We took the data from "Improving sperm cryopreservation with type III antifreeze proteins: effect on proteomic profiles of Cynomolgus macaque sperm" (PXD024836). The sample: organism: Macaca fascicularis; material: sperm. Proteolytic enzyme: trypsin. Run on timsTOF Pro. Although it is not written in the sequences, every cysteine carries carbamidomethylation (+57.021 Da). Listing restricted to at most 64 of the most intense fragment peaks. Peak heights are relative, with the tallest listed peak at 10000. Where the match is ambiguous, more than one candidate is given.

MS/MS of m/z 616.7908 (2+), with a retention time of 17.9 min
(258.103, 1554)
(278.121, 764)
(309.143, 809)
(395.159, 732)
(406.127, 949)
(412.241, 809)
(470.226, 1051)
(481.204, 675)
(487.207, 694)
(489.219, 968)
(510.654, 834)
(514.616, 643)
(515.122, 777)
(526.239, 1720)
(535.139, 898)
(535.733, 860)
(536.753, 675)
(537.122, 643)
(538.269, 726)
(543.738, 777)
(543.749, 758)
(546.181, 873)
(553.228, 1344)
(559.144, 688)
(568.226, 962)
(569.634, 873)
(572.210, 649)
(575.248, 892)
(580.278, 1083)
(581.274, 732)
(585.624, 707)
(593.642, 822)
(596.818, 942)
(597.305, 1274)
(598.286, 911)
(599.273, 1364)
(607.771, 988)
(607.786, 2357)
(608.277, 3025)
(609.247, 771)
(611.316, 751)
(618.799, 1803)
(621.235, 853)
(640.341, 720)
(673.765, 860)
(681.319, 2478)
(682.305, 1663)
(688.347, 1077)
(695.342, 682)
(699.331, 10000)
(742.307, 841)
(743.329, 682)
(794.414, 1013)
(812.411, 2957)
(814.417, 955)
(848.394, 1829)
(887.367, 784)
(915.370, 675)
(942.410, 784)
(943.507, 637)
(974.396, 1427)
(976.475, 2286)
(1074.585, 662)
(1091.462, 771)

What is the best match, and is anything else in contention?
1. QEYITQEGHK - near certain

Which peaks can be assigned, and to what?
258.103 [b2], 470.226 [y4], 543.738 [b9 2+], 543.749 [y9-H2O 2+], 580.278 [y5-H2O], 598.286 [y5], 607.786 [parent-H2O 2+], 608.277 [parent-NH3 2+], 681.319 [y6-H2O], 682.305 [y6-NH3], 699.331 [y6], 794.414 [y7-H2O], 812.411 [y7]

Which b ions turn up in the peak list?
b2 and b9.

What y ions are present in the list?
y4, y5, y6 and y7.